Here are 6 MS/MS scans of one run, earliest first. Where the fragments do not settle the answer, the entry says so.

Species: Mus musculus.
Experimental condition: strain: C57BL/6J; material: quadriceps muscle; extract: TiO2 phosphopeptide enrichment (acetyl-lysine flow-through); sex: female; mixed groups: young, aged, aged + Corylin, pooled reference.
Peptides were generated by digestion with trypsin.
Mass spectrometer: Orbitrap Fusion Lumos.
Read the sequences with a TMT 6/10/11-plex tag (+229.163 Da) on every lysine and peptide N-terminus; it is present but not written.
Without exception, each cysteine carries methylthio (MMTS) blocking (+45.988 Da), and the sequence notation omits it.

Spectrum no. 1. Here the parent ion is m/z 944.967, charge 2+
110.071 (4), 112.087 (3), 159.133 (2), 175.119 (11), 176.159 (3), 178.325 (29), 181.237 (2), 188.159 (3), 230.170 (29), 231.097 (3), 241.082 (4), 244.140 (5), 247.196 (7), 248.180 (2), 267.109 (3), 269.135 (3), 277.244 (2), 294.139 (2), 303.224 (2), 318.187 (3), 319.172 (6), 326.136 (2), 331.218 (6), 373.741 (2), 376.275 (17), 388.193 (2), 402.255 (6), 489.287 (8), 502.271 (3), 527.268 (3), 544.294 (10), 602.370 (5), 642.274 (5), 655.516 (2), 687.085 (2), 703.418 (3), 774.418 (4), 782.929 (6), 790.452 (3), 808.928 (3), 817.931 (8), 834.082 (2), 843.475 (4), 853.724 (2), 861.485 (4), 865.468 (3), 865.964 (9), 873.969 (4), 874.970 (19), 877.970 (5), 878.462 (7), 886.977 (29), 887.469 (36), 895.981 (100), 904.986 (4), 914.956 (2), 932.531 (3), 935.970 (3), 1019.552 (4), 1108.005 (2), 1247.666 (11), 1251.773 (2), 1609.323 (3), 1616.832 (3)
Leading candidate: TASLTSAASIDGSRS[+79.9663]R, probability 95%
Fragment ions: 112.09 (immonium R-NH3); 175.12 (y1); 230.17 (whole tag); 244.14 (y2-H3PO4); 303.22 (a1); 331.22 (b1); 402.26 (b2); 489.29 (b3); 544.29 (y5-H3PO4); 602.37 (b4); 642.27 (y5); 703.42 (b5); 774.42 (b14 2+); 790.45 (b6); 808.93 (b15-H3PO4 2+); 843.48 (b7-H2O); 861.49 (b7); 895.98 (prec-H3PO4 2+); 932.53 (b8); 935.97 (prec-H2O 2+); 1019.55 (b9); 1247.67 (b11); 1616.83 (b15-H3PO4)

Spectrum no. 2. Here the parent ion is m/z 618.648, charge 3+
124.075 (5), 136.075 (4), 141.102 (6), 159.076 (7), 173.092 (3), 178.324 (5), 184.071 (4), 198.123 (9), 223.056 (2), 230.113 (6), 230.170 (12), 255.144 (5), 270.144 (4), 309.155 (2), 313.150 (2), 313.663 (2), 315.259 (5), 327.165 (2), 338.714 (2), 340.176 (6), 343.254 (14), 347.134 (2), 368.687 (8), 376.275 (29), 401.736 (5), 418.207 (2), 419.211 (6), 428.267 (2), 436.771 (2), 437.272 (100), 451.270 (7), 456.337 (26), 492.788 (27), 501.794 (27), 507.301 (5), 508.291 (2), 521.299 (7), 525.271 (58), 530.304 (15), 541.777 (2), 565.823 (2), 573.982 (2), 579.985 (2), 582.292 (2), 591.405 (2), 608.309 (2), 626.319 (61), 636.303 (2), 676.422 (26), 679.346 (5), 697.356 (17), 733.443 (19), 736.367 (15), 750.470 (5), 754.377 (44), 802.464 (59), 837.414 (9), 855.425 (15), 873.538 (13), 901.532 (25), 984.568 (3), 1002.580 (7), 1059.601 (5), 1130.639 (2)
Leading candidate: IIYGGS[+79.9663]VTGATCK, probability 99%
Fragment ions: 136.08 (immonium Y); 159.08 (internal TG); 173.09 (internal AT); 230.11 (internal TGA); 230.17 (whole tag); 313.66 (y3 2+); 315.26 (a1); 340.18 (y4-H2O 2+); 343.25 (b1); 368.69 (y5-H2O 2+); 376.28 (y1); 419.21 (y6-H2O 2+); 456.34 (b2); 525.27 (y2); 591.41 (a3); 608.31 (y3-H2O); 626.32 (y3); 676.42 (b4); 679.35 (y4-H2O); 697.36 (y4); 733.44 (b5); 736.37 (y5-H2O); 754.38 (y5); 802.46 (b6-H3PO4); 837.41 (y6-H2O); 855.43 (y6); 901.53 (b7-H3PO4); 1002.58 (b8-H3PO4); 1059.60 (b9-H3PO4); 1130.64 (b10-H3PO4)

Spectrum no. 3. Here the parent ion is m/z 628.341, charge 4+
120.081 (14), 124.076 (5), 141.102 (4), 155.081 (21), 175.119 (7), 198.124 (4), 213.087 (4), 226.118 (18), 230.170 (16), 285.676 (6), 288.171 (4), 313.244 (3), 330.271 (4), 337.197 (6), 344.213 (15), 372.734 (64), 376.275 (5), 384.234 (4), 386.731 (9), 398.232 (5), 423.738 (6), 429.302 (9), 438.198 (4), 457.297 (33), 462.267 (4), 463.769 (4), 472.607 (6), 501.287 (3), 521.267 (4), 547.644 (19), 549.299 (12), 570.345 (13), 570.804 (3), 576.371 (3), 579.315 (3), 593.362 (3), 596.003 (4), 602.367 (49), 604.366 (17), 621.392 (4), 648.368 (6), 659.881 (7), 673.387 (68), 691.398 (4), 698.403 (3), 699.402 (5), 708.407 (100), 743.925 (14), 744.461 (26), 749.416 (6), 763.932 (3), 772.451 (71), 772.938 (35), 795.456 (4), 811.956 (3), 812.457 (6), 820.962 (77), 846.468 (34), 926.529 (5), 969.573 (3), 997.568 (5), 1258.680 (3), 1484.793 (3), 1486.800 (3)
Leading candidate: NLFS[+79.9663]VPGAPDKPTVSSVTR, probability 99%
Fragment ions: 120.08 (immonium F); 155.08 (internal PG); 175.12 (y1); 213.09 (internal PD); 226.12 (internal PGA); 230.17 (whole tag); 344.21 (b1); 423.74 (y8 2+); 429.30 (a2); 438.20 (internal PGAPD); 457.30 (b2); 462.27 (y4); 472.61 (y11 3+); 547.64 (y14 3+); 549.30 (y5); 570.35 (internal PDK); 576.37 (a3); 593.36 (y9-H2O 2+); 602.37 (y9 2+); 604.37 (b3); 648.37 (y6); 659.88 (y10 2+); 673.39 (b4-H3PO4); 699.40 (y11-H2O 2+); 708.41 (y11 2+); 743.93 (y12 2+); 749.42 (y7); 795.46 (internal PGAPDK); 811.96 (y14-H2O 2+); 812.46 (y14-H2O 2+ isotope); 820.96 (y14 2+); 846.47 (y8); 926.53 (b7-H3PO4); 997.57 (b8-H3PO4)

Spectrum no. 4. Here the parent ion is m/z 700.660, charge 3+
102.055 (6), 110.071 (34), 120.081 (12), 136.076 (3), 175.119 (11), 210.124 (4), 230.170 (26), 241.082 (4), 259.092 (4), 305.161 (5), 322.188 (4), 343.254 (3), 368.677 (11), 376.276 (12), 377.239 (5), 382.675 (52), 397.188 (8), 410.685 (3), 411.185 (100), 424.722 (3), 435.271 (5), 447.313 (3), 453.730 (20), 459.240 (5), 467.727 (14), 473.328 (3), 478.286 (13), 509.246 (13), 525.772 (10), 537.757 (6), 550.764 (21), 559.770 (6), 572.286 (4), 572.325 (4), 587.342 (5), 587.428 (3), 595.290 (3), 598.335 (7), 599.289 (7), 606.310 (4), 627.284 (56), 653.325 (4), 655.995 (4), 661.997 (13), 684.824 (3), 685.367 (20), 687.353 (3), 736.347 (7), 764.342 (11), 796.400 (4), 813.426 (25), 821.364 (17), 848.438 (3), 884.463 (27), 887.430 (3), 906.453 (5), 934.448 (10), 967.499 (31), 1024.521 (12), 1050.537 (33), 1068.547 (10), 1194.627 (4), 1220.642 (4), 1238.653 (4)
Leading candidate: FTCHGLTT[+79.9663]AQSYIFR, probability 75%; else FTCHGLT[+79.9663]TAQSYIFR, probability 25%
Fragment ions for the first candidate: 110.07 (immonium H); 120.08 (immonium F); 136.08 (immonium Y); 175.12 (y1); 230.17 (whole tag); 305.16 (y2-NH3); 322.19 (y2); 377.24 (b1); 382.68 (b4 2+); 411.19 (b5 2+); 435.27 (y3); 467.73 (b6 2+); 478.29 (b2); 509.25 (b7-H2O 2+); 559.77 (b8-H3PO4 2+); 595.29 (b9-H3PO4 2+); 598.34 (y4); 599.29 (a3); 627.28 (b3); 685.37 (y5); 736.35 (a4); 764.34 (b4); 796.40 (y6-NH3); 813.43 (y6); 821.36 (b5); 884.46 (y7); 906.45 (a6); 934.45 (b6); 967.50 (y8-H3PO4); 1068.55 (y9-H3PO4); 1238.65 (y11-H3PO4)

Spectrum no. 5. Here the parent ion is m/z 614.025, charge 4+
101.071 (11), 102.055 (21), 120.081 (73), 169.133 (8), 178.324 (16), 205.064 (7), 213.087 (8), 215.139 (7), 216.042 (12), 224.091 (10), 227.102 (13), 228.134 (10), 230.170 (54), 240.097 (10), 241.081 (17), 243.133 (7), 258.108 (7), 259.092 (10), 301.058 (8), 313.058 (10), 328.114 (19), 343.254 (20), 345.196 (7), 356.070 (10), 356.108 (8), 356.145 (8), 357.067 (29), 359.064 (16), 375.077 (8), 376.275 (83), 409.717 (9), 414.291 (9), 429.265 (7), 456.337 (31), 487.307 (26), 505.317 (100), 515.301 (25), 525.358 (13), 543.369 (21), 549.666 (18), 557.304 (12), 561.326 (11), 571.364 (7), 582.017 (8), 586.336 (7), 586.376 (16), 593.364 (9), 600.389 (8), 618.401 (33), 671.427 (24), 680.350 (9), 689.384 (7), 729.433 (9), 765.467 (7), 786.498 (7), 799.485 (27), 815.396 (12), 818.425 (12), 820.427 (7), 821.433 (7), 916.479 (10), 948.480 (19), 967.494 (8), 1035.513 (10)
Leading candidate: LLSQQCSY[+79.9663]M[+15.9949]GGCFLEK, probability 80%; else LLSQQCS[+79.9663]YM[+15.9949]GGCFLEK, probability 20%
Fragment ions for the first candidate: 101.07 (immonium Q); 102.06 (immonium E); 120.08 (immonium F); 205.06 (internal M[+15.9949]G); 215.14 (internal LE-CO); 216.04 (immonium Y(ph)); 230.17 (whole tag); 243.13 (internal LE); 343.25 (b1); 376.28 (y1); 456.34 (b2); 487.31 (y2-H2O); 505.32 (y2); 525.36 (b3-H2O); 543.37 (b3); 600.39 (y3-H2O); 618.40 (y3); 671.43 (b4); 765.47 (y4); 799.49 (b5); 948.48 (b6); 1035.51 (b7)

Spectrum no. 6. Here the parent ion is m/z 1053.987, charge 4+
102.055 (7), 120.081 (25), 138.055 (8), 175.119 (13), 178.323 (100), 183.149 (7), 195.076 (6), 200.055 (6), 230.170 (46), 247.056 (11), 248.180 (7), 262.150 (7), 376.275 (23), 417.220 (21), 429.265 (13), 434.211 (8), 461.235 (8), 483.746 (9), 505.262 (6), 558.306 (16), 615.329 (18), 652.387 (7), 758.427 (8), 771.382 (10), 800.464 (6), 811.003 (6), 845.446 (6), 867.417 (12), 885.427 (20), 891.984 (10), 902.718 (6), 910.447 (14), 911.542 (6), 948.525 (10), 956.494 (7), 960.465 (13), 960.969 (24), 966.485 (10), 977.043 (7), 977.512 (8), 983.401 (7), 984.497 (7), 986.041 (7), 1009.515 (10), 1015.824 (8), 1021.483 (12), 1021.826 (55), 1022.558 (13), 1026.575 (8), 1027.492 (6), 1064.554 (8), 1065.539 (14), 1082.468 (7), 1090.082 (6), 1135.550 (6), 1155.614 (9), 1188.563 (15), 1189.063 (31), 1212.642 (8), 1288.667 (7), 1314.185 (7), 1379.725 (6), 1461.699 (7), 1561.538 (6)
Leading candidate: AGAEGS[+79.9663]SNVFS[+79.9663]MFDQTQIQEFKEAFTVIDQNR, probability 40%; else AGAEGSS[+79.9663]NVFS[+79.9663]MFDQTQIQEFKEAFTVIDQNR, probability 40%; else AGAEGS[+79.9663]SNVFSMFDQT[+79.9663]QIQEFKEAFTVIDQNR, probability 5%
Fragment ions for the first candidate: 102.06 (immonium E); 120.08 (immonium F); 175.12 (y1); 230.17 (whole tag); 417.22 (y3); 429.27 (b3); 558.31 (b4); 615.33 (b5); 771.38 (b7-H3PO4); 845.45 (y7); 885.43 (b8-H3PO4); 977.51 (y14 2+); 983.40 (b8); 984.50 (b9-H3PO4); 1082.47 (b9); 1212.64 (y18 2+)